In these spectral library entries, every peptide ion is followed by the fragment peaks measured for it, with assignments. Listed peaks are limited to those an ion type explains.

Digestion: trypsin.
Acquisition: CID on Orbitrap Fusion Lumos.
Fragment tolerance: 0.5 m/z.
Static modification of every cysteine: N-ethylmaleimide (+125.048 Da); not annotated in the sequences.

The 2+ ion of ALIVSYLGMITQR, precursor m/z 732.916
298.15 7 b3
303.19 11 y2
397.13 7 b4
404.11 48 y3
517.22 28 y4
647.11 16 b6
648.06 23 y5
705.28 100 y6
723.52 21 p-H2O++
742.22 12 b7-H2O
760.22 41 b7
799.35 6 b8-H2O
801.28 6 y7-NH3
817.27 14 b8
818.27 30 y7
930.48 12 b9-H2O
948.43 26 b9
981.18 9 y8
1043.50 7 b10-H2O
1061.39 40 b10
1068.36 31 y9
1162.57 16 b11
1167.40 7 y10
1290.50 7 b12
Conf.: 99%

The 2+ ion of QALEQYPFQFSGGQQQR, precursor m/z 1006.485
303.11 2 y2
425.03 3 b4-NH3
553.07 7 b5-NH3
559.22 3 y4
570.09 4 b5
616.17 6 y5
640.28 3 y11++
673.18 18 y6
716.17 26 b6-NH3
733.08 9 b6
760.12 26 y7
850.24 8 y14++
907.14 33 y8
942.30 3 y16++
977.26 4 b8
997.46 7 p-H2O++
1035.30 7 y9
1105.49 3 b9
1235.34 7 b10-NH3
1252.51 8 b10
1261.56 3 y11-H2O
1262.55 7 y11-NH3
1279.56 100 y11
1339.35 2 b11
1442.63 25 y12
1443.76 2 y12 isotope
1570.54 6 y13
1699.66 5 y14
1709.60 8 b15
1837.88 4 b16
Conf.: 99%

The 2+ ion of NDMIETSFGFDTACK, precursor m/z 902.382
361.10 20 b3
474.08 10 b4
547.13 16 y4
602.87 13 b5
662.10 47 y5
686.18 18 b6-H2O
722.22 12 y12++
773.15 26 b7-H2O
808.98 22 y6
845.42 32 y14++
866.14 82 y7
867.16 13 y7 isotope
920.03 22 b8-H2O
938.08 21 b8
1013.20 43 y8
1100.42 74 y9
1201.29 53 y10
1312.31 20 y11-H2O
1330.70 100 y11
1443.53 38 y12
Conf.: 99%

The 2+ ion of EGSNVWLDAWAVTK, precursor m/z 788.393
370.07 8 b4-H2O
388.09 3 b4
418.05 12 y4
469.06 33 b5-H2O
487.09 11 b5
604.02 11 y5
655.06 17 b6-H2O
673.24 16 b6
675.18 13 y6
768.04 9 b7-H2O
779.33 11 p-H2O++
903.37 47 y8
954.23 4 b9-H2O
972.20 3 b9
1089.48 100 y9
1140.44 4 b10-H2O
Conf.: 99%

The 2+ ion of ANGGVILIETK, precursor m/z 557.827
377.09 16 y3
380.95 3 b5-H2O
382.00 18 b5-NH3
490.14 20 y4
495.15 10 b6-NH3
548.68 100 p-H2O++
603.15 20 y5
604.09 6 y5 isotope
608.18 10 b7-NH3
625.09 9 b7
716.17 46 y6
717.09 3 y6 isotope
738.28 9 b8
815.40 5 y7
850.21 4 b9-NH3
872.22 9 y8
929.33 22 y9
Conf.: 99%

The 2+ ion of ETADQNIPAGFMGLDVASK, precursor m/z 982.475
519.22 2 y5
641.00 4 b6-H2O
689.20 5 y7
754.19 26 b7-H2O
772.11 15 b7
820.08 4 y8
867.34 19 y17++
940.22 2 b9
967.28 3 y9
1024.36 6 y10
1174.59 2 y12-H2O
1192.56 100 y12
1305.60 4 y13
1306.51 1 y13 isotope
1419.67 3 y14
Conf.: 99%